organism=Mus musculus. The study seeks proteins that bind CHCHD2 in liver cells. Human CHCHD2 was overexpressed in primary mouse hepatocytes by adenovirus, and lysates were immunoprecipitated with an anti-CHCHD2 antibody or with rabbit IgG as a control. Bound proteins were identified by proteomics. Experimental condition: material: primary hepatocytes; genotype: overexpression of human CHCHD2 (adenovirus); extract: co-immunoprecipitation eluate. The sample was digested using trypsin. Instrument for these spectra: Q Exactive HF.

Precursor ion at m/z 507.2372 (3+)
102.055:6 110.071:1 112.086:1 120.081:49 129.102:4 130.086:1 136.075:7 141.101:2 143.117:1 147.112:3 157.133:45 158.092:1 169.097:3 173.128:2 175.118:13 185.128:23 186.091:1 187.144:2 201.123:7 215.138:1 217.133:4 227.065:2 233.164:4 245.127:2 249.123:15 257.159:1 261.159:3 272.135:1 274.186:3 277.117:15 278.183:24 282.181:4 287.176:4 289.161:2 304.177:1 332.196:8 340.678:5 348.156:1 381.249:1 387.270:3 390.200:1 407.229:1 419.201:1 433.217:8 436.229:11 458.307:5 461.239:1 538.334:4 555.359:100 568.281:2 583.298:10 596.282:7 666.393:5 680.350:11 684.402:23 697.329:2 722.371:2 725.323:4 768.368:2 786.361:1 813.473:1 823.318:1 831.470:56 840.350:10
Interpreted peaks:
- E immonium, 102.055
- R-NH3 immonium, 112.086
- F immonium, 120.081
- Y immonium, 136.075
- y1-NH3, 158.092
- y1, 175.118
- y2-NH3, 272.135
- y2, 289.161
- b2, 304.177
- y5²⁺, 340.678
- y3-NH3, 419.201
- b3, 433.217
- y3, 436.229
- y4, 583.298
- b4, 596.282
- y5, 680.350
- a5, 697.329
- b5, 725.323
- b6-NH3, 823.318
- b6, 840.350
Peptide: RFEYEDPFFNR [almost certain, 99%]
Mods: none
Molecular formula: C71H94N18O20
Theoretical neutral mass: 1518.6892 Da
Precursor error: +0.4 ppm
Protein's organism: Mus musculus
Measured neutral mass: 1518.690 Da
Stretches of unproven order: R1-F2